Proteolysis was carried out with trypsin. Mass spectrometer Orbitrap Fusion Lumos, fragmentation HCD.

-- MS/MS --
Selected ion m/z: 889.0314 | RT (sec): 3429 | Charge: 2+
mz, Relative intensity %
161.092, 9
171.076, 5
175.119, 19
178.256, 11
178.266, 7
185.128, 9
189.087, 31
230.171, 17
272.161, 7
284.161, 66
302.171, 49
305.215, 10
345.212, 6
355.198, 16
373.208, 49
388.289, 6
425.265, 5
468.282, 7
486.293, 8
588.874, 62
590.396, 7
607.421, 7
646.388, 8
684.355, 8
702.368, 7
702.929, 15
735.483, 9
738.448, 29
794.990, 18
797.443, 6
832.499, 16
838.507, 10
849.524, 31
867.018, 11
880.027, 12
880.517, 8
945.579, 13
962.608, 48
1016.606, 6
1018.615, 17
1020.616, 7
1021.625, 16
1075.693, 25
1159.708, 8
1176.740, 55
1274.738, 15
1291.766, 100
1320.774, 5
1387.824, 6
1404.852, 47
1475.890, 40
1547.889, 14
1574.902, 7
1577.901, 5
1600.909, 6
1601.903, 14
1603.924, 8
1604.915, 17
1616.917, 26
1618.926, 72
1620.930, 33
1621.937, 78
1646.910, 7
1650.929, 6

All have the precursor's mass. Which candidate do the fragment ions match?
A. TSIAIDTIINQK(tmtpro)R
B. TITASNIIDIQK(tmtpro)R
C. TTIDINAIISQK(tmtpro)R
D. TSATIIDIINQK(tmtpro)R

TSIAIDTIINQK(tmtpro)R, candidate A. Counting the matched b and y ions gives 21 for A, 4 for B, 4 for C and 10 for D.

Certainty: very high
Ion assignments: a2 = 161.092, b2-H2O = 171.076, y1 = 175.119, internal-IA = 185.128, b2 = 189.087, internal-SIA = 272.161, b3-H2O = 284.161, b3 = 302.171, cleaved tag = 305.215, a4 = 345.212, b4-H2O = 355.198, b4 = 373.208, b5-H2O = 468.282, b5 = 486.293, y7²⁺ = 588.874, y2-NH3 = 590.396, y2 = 607.421, y8²⁺ = 646.388, b7-H2O = 684.355, b7 = 702.368, y9²⁺ = 702.929, y3 = 735.483, y10²⁺ = 738.448, y11²⁺ = 794.990, b8-H2O = 797.443, y4-NH3 = 832.499, y12²⁺ = 838.507, y4 = 849.524, precursor-H2O²⁺ = 880.027, precursor-NH3²⁺ = 880.517, y5-NH3 = 945.579, y5 = 962.608, y6 = 1075.693, y7-NH3 = 1159.708, y7 = 1176.740, y8-NH3 = 1274.738, y8 = 1291.766, y9-NH3 = 1387.824, y9 = 1404.852, y10 = 1475.890